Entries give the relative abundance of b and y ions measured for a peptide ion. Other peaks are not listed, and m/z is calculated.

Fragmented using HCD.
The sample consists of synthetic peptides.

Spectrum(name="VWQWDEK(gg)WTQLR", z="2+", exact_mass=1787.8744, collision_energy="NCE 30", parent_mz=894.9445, peaks=[(175.119, 19, "y_1"), (286.155, 62, "b_2"), (288.203, 17, "y_2"), (414.214, 44, "b_3"), (416.262, 21, "y_3"), (473.267, 2, "y_6++"), (517.309, 48, "y_4"), (600.293, 5, "b_4"), (688.341, 11, "y_9++"), (703.389, 53, "y_5"), (715.320, 8, "b_5"), (752.371, 19, "y_10++"), (844.362, 4, "b_6"), (845.410, 28, "y_11++"), (945.526, 31, "y_6"), (1074.569, 39, "y_7"), (1086.500, 6, "b_7"), (1189.596, 73, "y_8"), (1272.580, 3, "b_8"), (1375.675, 100, "y_9"), (1503.734, 36, "y_10")])

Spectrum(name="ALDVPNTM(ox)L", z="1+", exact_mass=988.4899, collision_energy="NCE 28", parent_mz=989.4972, peaks=[(279.137, 2, "y_2"), (300.155, 9, "b_3"), (380.185, 9, "y_3"), (399.224, 3, "b_4"), (494.228, 2, "y_4"), (496.277, 1, "b_5"), (591.281, 100, "y_5"), (690.349, 5, "y_6"), (711.367, 2, "b_7"), (858.403, 2, "b_8")])

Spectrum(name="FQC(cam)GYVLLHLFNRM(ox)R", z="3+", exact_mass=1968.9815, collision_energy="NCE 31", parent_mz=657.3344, peaks=[(175.119, 3, "y_1"), (276.134, 32, "b_2"), (436.165, 5, "b_3"), (495.259, 3, "y_7++"), (551.801, 4, "y_8++"), (608.343, 10, "y_9++"), (657.877, 19, "y_10++"), (739.408, 9, "y_11++"), (767.919, 34, "y_12++"), (847.935, 100, "y_13++"), (911.964, 5, "y_14++")])

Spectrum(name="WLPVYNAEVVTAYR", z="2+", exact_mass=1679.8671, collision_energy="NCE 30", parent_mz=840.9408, peaks=[(175.119, 6, "y_1"), (300.171, 15, "b_2"), (338.182, 4, "y_2"), (397.223, 3, "b_3"), (409.219, 5, "y_3"), (510.267, 14, "y_4"), (593.299, 2, "y_10++"), (609.336, 19, "y_5"), (691.359, 100, "y_12++"), (708.404, 17, "y_6"), (747.901, 5, "y_13++"), (837.446, 31, "y_7"), (908.484, 32, "y_8"), (1022.527, 48, "y_9"), (1185.590, 91, "y_10"), (1284.658, 14, "y_11"), (1381.711, 79, "y_12")])

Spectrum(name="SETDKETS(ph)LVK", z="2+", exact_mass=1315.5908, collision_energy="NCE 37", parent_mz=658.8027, peaks=[(147.113, 100, "y_1"), (217.082, 91, "b_2"), (246.181, 35, "y_2"), (318.130, 11, "b_3"), (359.265, 8, "y_3"), (433.157, 9, "b_4"), (561.251, 9, "b_5"), (690.294, 23, "b_6"), (791.342, 5, "b_7")])

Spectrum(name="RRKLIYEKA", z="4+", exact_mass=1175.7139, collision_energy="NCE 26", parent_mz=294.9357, peaks=[(157.108, 7, "b_2++"), (185.468, 4, "b_4+++"), (218.150, 100, "y_2"), (221.156, 95, "b_3++"), (223.162, 5, "b_5+++"), (255.632, 8, "y_4++"), (277.517, 7, "b_6+++"), (277.698, 80, "b_4++"), (313.210, 6, "b_2"), (320.531, 2, "b_7+++"), (334.240, 57, "b_5++"), (347.193, 61, "y_3"), (363.229, 6, "b_8+++"), (415.772, 35, "b_6++"), (441.304, 3, "b_3"), (480.293, 52, "b_7++"), (510.256, 54, "y_4"), (554.389, 13, "b_4")])

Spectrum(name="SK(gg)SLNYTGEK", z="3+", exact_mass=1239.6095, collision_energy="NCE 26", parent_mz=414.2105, peaks=[(147.113, 17, "y_1"), (165.592, 1, "b_2++"), (209.108, 2, "b_3++"), (217.616, 6, "y_4++"), (265.650, 1, "b_4++"), (276.155, 6, "y_2"), (299.148, 9, "y_5++"), (322.672, 7, "b_5++"), (330.177, 22, "b_2"), (333.177, 77, "y_3"), (356.169, 3, "y_6++"), (404.203, 4, "b_6++"), (412.711, 2, "y_7++"), (417.209, 33, "b_3"), (434.225, 100, "y_4"), (454.727, 2, "b_7++"), (530.293, 22, "b_4"), (577.296, 2, "y_9++"), (597.288, 64, "y_5"), (644.336, 34, "b_5"), (711.331, 57, "y_6"), (807.400, 11, "b_6"), (824.415, 2, "y_7"), (911.447, 5, "y_8")])

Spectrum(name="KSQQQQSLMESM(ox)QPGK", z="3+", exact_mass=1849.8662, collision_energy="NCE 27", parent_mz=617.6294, peaks=[(147.113, 8, "y_1"), (172.600, 1, "b_3++"), (204.134, 6, "y_2"), (216.134, 2, "b_2"), (300.659, 8, "b_5++"), (301.187, 58, "y_3"), (332.160, 3, "y_6++"), (344.193, 6, "b_3"), (364.688, 15, "b_6++"), (396.681, 3, "y_7++"), (408.204, 37, "b_7++"), (429.246, 7, "y_4"), (462.202, 17, "y_8++"), (464.746, 3, "b_8++"), (472.251, 9, "b_4"), (518.744, 3, "y_9++"), (530.266, 3, "b_9++"), (576.281, 14, "y_5"), (594.788, 3, "b_10++"), (600.310, 12, "b_5"), (663.313, 59, "y_6"), (728.369, 28, "b_6"), (792.356, 82, "y_7"), (815.401, 44, "b_7"), (818.377, 3, "y_14++"), (824.377, 4, "b_14++"), (923.396, 100, "y_8"), (928.485, 51, "b_8"), (1036.480, 14, "y_9"), (1059.525, 17, "b_9"), (1123.512, 11, "y_10"), (1188.568, 6, "b_10")])

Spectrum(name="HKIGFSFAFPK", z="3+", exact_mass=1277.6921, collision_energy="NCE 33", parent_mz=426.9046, peaks=[(147.113, 17, "y_1"), (244.166, 100, "y_2"), (266.161, 9, "b_2"), (292.171, 3, "b_5++"), (305.173, 2, "y_5++"), (335.687, 2, "b_6++"), (348.689, 1, "y_6++"), (379.245, 4, "b_3"), (391.234, 19, "y_3"), (409.221, 3, "b_7++"), (436.267, 3, "b_4"), (444.740, 5, "b_8++"), (462.271, 24, "y_4"), (583.335, 4, "b_5"), (609.340, 14, "y_5"), (670.367, 4, "b_6"), (696.372, 12, "y_6"), (817.436, 2, "b_7"), (888.473, 7, "b_8")])

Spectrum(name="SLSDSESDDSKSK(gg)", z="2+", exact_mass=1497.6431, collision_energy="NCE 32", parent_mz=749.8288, peaks=[(201.123, 47, "b_2"), (261.156, 17, "y_1"), (288.155, 14, "b_3"), (348.188, 37, "y_2"), (403.182, 22, "b_4"), (476.283, 13, "y_3"), (563.315, 38, "y_4"), (649.771, 14, "y_11++"), (678.342, 24, "y_5"), (793.369, 34, "y_6"), (880.401, 100, "y_7"), (1009.443, 39, "y_8"), (1096.475, 29, "y_9"), (1211.502, 20, "y_10"), (1298.534, 64, "y_11")])

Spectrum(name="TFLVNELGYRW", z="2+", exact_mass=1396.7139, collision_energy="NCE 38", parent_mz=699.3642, peaks=[(205.097, 4, "y_1"), (249.123, 100, "b_2"), (361.198, 6, "y_2"), (362.207, 23, "b_3"), (524.262, 4, "y_3"), (581.283, 22, "y_4"), (694.367, 23, "y_5"), (823.410, 11, "y_6"), (937.453, 42, "y_7"), (1036.521, 30, "y_8"), (1037.530, 10, "b_9"), (1149.605, 22, "y_9")])

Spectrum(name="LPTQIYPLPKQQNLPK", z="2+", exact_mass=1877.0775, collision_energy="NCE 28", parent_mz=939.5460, peaks=[(244.166, 42, "y_2"), (440.250, 49, "b_4"), (553.334, 38, "b_5"), (663.382, 9, "y_11++"), (716.398, 33, "b_6"), (783.954, 6, "y_13++"), (817.967, 15, "b_14++"), (883.004, 34, "y_15++"), (926.535, 22, "b_8"), (952.557, 30, "y_8"), (1162.694, 100, "y_10"), (1325.758, 73, "y_11"), (1634.927, 14, "b_14")])